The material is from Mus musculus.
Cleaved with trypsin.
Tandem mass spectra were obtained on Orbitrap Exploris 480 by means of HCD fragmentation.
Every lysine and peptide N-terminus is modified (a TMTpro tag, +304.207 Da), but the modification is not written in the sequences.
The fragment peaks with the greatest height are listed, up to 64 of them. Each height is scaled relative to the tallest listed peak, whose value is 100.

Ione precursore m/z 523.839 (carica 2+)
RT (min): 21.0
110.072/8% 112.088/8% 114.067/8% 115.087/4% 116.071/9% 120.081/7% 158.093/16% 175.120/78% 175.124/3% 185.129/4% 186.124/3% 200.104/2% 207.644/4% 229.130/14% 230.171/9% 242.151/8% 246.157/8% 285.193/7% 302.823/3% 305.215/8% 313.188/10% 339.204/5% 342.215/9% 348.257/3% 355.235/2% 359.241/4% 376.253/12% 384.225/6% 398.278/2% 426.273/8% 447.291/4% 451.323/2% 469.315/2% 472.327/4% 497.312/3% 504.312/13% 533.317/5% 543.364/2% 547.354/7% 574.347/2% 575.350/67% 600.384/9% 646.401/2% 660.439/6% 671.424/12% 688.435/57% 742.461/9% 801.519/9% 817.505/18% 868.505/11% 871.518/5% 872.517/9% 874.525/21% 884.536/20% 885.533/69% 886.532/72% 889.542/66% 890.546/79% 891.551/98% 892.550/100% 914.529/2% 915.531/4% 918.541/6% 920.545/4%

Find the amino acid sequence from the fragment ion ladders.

The precursor, m/z 523.839 with charge state 2+, has neutral mass 1045.663 Da.

Start at 19.018 (water plus a proton) and follow the y series from the C-terminus:
y1 175.120: +156.102 = R
y2 246.157: +71.037 = A
y3 359.241: +113.084 = L/I
y4 472.327: +113.086 = L/I
y5 543.364: +71.037 = A
y6 600.384: +57.020 = G
y7 671.424: +71.040 = A
Gap between the last y ion and the whole peptide (MH+): 375.25 = A with the terminal +304.21

Start at 1.007 (a proton) and follow the b series from the N-terminus:
b1 376.253: +375.246 = A with the terminal +304.21
b2 447.291: +71.038 = A
b3 504.312: +57.021 = G
b4 575.350: +71.038 = A
b5 688.435: +113.085 = L/I
b6 801.519: +113.084 = L/I
Final b -> MH+ less water: 227.14 = tentatively A + R, or L/I + N, or Q + V, order unknown

The matched peptide is AAGALLAR, calculated mass 1045.657 Da. Caveat: nothing in these steps tells L from I.

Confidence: very high, 99%
Explained peaks: y1 (175.120) | y2 (246.157) | y3 (359.241) | y4 (472.327) | y5 (543.364) | y6 (600.384) | y7 (671.424) | b1 (376.253) | b2 (447.291) | b3 (504.312) | b4 (575.350) | b5 (688.435) | b6 (801.519) | y1-NH3 (158.093) | y2-NH3 (229.130) | y3-NH3 (342.215) | a1 (348.257) | a4 (547.354) | a5 (660.439) | internal AGA (200.104) | internal GAL (242.151) | internal AGAL (313.188) | internal GALL (355.235) | immonium R-NH3 (112.088) | tag ion (305.215)